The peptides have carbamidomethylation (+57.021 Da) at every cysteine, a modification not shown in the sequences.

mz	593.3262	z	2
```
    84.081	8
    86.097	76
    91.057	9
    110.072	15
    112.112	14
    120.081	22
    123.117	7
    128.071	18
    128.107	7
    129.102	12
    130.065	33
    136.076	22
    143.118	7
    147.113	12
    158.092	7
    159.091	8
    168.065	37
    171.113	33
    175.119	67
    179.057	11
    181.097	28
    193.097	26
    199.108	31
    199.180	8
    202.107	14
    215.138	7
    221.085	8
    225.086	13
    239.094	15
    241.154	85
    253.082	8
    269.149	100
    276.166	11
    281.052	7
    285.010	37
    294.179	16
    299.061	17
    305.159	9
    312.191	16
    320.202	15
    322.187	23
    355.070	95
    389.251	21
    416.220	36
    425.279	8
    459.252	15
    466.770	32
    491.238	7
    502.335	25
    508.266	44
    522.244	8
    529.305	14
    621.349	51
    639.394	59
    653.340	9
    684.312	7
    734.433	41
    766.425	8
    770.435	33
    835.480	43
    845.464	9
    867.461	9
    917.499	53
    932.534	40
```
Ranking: {"[Delta:H(2)C(2)]-LEFMHILTR": "90%"}
Matched intensity: 42% | Cleavages seen: 7 of 8 | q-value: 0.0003 | Residues the ladder does not order: L1-E2
Annotation: 86.097 = imm(L/I); 110.072 = imm(H); 112.112 = a1; 120.081 = imm(F); 158.092 = y1-NH3; 175.119 = y1; 215.138 = int LT; 241.154 = a2; 269.149 = b2; 276.166 = y2; 320.202 = y5^2; 389.251 = y3; 416.220 = b3; 459.252 = y7^2; 502.335 = y4; 639.394 = y5; 684.312 = b5; 770.435 = y6; 917.499 = y7

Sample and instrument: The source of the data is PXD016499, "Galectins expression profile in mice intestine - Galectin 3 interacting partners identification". Derived from Mus musculus. Conditions of this sample: strain: C57BL/6; material: jejunum enterocytes. Protease for the digest: trypsin. These are HCD spectra.